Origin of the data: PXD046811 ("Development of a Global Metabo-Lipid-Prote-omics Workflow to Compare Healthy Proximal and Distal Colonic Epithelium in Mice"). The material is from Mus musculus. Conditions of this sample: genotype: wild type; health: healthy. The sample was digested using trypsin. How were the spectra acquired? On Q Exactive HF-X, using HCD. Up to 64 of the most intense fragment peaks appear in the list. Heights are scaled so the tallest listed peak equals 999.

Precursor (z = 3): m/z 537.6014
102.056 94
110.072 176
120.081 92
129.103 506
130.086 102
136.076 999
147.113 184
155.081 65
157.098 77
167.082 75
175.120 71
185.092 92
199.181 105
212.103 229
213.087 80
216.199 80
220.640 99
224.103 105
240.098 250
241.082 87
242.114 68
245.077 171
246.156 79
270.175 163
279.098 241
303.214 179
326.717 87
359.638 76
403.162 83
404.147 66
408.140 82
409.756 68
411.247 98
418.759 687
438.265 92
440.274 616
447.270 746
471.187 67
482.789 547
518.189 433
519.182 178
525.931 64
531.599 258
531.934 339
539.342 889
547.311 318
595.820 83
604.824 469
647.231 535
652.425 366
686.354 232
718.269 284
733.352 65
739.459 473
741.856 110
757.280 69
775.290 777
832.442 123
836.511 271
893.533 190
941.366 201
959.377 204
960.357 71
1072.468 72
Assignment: QE(-h2o)YDEAGPSIVHRK [0.60] / QEYD(-h2o)EAGPSIVHRK [0.25]
Measured neutral mass: 1609.782 Da
Ions assigned, taking the likeliest candidate:
102.056: imm E
110.072: imm H
129.103: y1-H2O
130.086: y1-NH3
136.076: imm Y
147.113: y1
155.081: internal GP
157.098: internal PS-CO
167.082: internal PS-H2O
185.092: internal PS
212.103: a2
220.640: y3++
224.103: internal GPS-H2O
240.098: b2
242.114: internal GPS
245.077: internal DE
270.175: y4++
279.098: internal YD
303.214: y2
326.717: y5++
403.162: b3
408.140: internal YDE
409.756: y7-H2O++
418.759: y7++
438.265: y8-H2O++
440.274: y3
447.270: y8++
482.789: y9++
518.189: b4
531.599: precursor-H2O+++
531.934: precursor-H2O+++ iso1
539.342: y4
547.311: y10++
595.820: y11-H2O++
604.824: y11++
647.231: b5
652.425: y5
686.354: y12++
718.269: b6
733.352: y13-NH3++
739.459: y6
757.280: b7-H2O
775.290: b7
836.511: y7
893.533: y8
941.366: b9-H2O
959.377: b9
1072.468: b10